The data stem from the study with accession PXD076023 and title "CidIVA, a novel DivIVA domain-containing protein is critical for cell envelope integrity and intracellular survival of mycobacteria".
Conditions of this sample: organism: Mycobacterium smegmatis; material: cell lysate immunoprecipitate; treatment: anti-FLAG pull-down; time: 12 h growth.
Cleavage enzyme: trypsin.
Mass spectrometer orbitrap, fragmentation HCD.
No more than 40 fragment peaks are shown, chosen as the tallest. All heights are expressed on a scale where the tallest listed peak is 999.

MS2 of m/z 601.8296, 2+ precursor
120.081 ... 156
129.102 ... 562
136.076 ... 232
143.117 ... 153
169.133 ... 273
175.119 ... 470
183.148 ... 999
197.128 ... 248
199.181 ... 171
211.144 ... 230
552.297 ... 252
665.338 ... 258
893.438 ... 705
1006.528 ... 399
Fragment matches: 183.148 -> internal PI-CO, 893.438 -> y7, 175.119 -> y1, 1006.528 -> y8, 169.133 -> a2, 665.338 -> y5, 552.297 -> y9(2+), 197.128 -> b2, 211.144 -> internal PI, 120.081 -> immonium F
Suggested sequence: VPIEVNFTQR
Chance of being right: 99%
Alternative assignments: -
Precursor mass error: -0.7 ppm
Explained intensity: 78%